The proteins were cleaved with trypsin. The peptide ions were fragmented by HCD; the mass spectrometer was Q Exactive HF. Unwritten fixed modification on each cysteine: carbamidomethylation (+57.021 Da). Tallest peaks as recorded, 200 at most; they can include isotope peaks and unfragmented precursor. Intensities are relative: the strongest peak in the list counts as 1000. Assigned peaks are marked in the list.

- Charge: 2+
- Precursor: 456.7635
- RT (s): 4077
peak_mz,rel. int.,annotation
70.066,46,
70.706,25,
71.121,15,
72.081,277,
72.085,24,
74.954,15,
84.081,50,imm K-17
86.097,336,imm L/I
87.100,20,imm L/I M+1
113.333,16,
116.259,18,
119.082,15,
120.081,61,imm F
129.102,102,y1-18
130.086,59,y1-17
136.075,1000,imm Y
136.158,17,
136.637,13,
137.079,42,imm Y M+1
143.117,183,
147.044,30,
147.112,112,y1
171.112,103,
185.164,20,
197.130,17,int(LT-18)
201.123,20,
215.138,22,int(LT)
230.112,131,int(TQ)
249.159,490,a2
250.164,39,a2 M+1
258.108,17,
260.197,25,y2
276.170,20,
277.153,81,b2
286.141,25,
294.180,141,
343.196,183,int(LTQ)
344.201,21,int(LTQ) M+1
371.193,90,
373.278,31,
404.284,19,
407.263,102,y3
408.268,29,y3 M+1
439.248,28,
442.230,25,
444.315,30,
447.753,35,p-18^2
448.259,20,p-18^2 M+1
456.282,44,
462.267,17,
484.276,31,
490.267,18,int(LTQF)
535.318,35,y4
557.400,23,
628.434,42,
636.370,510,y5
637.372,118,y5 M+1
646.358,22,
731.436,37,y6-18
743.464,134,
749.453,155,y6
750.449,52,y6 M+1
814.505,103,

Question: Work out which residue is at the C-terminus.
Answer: The residue is lysine (K).

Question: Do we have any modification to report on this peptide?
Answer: None.

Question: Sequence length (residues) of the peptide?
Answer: Number of residues: 7.

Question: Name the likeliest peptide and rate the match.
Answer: YLTQFIK
Chance of being right: 0.99
Alternatives: none

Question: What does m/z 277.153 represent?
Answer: m/z: 277.153 | Ion: b2 | Description: the first 2 residues (YL), charge 1+